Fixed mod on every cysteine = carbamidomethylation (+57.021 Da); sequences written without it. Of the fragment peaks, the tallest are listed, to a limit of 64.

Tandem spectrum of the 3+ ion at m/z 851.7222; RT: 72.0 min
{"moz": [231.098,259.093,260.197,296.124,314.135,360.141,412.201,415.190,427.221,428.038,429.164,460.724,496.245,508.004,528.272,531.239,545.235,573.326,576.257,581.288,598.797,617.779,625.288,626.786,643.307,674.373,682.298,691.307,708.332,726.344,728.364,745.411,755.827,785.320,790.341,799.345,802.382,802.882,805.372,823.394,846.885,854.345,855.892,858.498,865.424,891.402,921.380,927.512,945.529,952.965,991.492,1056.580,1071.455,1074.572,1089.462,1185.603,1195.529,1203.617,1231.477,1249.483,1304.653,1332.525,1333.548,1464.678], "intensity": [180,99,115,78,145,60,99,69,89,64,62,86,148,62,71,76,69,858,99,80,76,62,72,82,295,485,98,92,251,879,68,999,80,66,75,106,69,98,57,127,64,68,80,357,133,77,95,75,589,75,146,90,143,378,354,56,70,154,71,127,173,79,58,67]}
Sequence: EERIDT[+79.9663]PPACTEESIATPSEIK (confident)
PTMs: phosphorylation on T6; Chemical formula: C103H170N27O44PS; Precursor error: +3.7 ppm; Bonds covered: 16 of 21; Source protein: Pre-mRNA cleavage complex 2 protein Pcf11 (PCF11, O94913); Protein positions: 1525-1546; Observed mass: 2552.145 Da; Residues the ladder does not order: P8-A9, P18-E20, I21-K22
Peaks accounted for:
745.411,y7
726.344,b6-H3PO4
573.326,y5
945.529,y9
674.373,y6
1074.572,y10
858.498,y8
1089.462,b9
643.307,b5
231.098,a2
1304.653,y12
1203.617,y11
496.245,b9-H3PO4^2
991.492,b9-H3PO4
314.135,int(PSE)
1071.455,b9-H2O
865.424,y16^2
1249.483,b10
823.394,b7-H3PO4
260.197,y2
799.345,b14-H3PO4^2
576.257,b10-H3PO4^2
412.201,b7-H3PO4^2
259.093,b2
921.380,b7
691.307,b12-H3PO4^2
427.221,int(PSEI)
460.724,b8-H3PO4^2
626.786,b11-H3PO4^2
855.892,b15-H3PO4^2
755.827,b13-H3PO4^2
1332.525,b11-H2O
296.124,int(PSE-H2O)
891.402,b16-H3PO4^2
927.512,y9-H2O
625.288,b5-H2O
528.272,b4
1231.477,b10-H2O
1195.529,b21-NH3^2
415.190,b3
545.235,b9^2
1464.678,y13
360.141,int(TEE)
1185.603,y11-H2O

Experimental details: Source organism: Homo sapiens. Conditions of this sample: strain: Jurkat (CD22BBz CAR clone) co-incubated with NALM6; material: cells; time: 15 min co-incubation; extract: phosphopeptides (TiO2 and Fe-NTA enrichment); fraction: high pH fraction 6. Digestion was done with trypsin. Mass spectrometer: Q Exactive HF-X. Fragmentation method: HCD.